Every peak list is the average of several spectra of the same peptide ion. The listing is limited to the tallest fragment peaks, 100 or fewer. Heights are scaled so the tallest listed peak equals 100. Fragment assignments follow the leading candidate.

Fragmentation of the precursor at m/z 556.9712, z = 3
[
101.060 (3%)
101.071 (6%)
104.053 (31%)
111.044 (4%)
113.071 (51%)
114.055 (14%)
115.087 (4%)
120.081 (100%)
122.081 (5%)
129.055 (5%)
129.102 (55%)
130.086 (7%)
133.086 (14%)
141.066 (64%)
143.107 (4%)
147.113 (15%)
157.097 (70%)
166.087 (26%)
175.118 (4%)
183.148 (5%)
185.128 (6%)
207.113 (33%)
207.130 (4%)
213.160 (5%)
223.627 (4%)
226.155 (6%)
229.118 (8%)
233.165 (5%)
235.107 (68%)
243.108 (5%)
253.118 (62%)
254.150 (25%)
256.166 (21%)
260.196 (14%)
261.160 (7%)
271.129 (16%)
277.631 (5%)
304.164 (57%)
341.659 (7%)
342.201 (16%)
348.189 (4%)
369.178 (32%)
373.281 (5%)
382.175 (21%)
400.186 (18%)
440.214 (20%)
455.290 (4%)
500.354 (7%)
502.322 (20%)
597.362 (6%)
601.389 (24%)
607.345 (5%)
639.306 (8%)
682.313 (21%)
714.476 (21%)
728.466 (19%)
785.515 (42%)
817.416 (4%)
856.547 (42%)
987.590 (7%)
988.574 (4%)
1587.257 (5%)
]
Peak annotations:
* 101.071 = imm. Q
* 104.053 = imm. M
* 113.071 = a1
* 129.102 = y1-H2O
* 130.086 = y1-NH3
* 141.066 = b1
* 147.113 = y1
* 226.155 = a2
* 254.150 = b2
* 256.166 = AAL internal
* 260.196 = y2
* 342.201 = LVE internal
* 369.178 = b3
* 373.281 = y3
* 440.214 = b4
* 455.290 = LVEL internal
* 502.322 = y4
* 601.389 = y5
* 682.313 = b6
* 714.476 = y6
* 785.515 = y7
* 856.547 = y8
* 987.590 = y9
Possible identities: {"[Carbamyl]-PLDANQMAALVELLK": "99%"}
Chemical formula: C73H125N19O23S | Theoretical neutral mass: 1667.8916 Da | Explained intensity: 46% | Protein match: Aconitate hydratase B (acnB, P36683) | Residues: 21-35

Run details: The sample was sourced from Escherichia coli. Fragmentation method: HCD.